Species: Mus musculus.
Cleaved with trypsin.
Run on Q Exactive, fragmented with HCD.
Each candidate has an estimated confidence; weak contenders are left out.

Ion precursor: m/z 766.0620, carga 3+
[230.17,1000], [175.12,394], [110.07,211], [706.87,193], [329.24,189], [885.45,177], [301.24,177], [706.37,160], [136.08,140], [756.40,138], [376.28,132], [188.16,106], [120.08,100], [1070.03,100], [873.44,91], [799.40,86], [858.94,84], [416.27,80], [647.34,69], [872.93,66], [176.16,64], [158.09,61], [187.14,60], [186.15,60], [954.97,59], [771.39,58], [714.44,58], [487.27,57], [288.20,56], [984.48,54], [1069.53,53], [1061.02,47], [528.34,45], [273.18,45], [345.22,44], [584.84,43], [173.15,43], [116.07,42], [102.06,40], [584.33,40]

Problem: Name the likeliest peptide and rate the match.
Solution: [+229.1629]-VSC[+57.0215]AYK[+229.1629]EDEGFYTIR (confident)

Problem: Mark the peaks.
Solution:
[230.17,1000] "cleaved tag", [175.12,394] "y(1)", [110.07,211] "?", [706.87,193] "b(8)²⁺ M+1", [329.24,189] "b(1)", [885.45,177] "y(7)", [301.24,177] "a(1)", [706.37,160] "b(8)²⁺", [136.08,140] "imm. Y", [756.40,138] "y(6)", [376.28,132] "?", [188.16,106] "?", [120.08,100] "imm. F", [1070.03,100] "?", [873.44,91] "b(11)²⁺ M+1", [799.40,86] "b(10)²⁺", [858.94,84] "?", [416.27,80] "b(2)", [647.34,69] "b(4)", [872.93,66] "b(11)²⁺", [176.16,64] "?", [158.09,61] "y(1)-NH3", [187.14,60] "?", [186.15,60] "?", [954.97,59] "?", [771.39,58] "?", [714.44,58] "?", [487.27,57] "?", [288.20,56] "y(2)", [984.48,54] "y(14)²⁺", [1069.53,53] "?", [1061.02,47] "?", [528.34,45] "?", [273.18,45] "?", [345.22,44] "?", [584.84,43] "b(6)²⁺ M+1", [173.15,43] "?", [116.07,42] "?", [102.06,40] "imm. E", [584.33,40] "b(6)²⁺"